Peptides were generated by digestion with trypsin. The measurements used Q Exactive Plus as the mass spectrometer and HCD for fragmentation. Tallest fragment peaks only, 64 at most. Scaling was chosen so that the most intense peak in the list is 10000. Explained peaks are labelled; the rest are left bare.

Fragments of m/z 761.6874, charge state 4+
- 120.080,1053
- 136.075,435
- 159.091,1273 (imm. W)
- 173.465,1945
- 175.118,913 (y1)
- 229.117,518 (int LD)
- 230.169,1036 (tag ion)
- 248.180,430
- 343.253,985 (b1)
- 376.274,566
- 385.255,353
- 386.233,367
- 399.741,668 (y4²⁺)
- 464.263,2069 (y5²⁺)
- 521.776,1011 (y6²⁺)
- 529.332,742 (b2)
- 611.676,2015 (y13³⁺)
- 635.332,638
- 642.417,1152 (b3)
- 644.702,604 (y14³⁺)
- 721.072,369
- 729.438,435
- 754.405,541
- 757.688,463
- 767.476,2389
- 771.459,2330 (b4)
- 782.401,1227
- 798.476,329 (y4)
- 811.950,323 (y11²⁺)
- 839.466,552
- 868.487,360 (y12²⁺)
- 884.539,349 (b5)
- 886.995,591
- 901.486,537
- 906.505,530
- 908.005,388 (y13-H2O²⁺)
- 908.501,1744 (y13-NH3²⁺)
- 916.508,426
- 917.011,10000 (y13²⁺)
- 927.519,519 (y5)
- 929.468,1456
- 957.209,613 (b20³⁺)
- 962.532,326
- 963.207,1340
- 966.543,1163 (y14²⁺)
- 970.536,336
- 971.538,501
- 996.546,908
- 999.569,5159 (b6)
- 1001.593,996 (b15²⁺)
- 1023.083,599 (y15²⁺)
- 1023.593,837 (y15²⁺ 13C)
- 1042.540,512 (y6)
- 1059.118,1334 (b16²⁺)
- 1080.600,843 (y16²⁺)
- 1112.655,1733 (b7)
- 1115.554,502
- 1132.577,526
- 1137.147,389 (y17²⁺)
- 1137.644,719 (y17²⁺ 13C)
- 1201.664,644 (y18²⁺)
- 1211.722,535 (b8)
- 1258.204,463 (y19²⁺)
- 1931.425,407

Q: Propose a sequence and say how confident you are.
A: {"(+229.16)-LWLELDIVPIVLRPDDEHK(+229.16)ER": "confident, 99%"}

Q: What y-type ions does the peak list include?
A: y1, y4, y5, y6, y11, y12, y13, y14, y15, y16, y17, y18 and y19.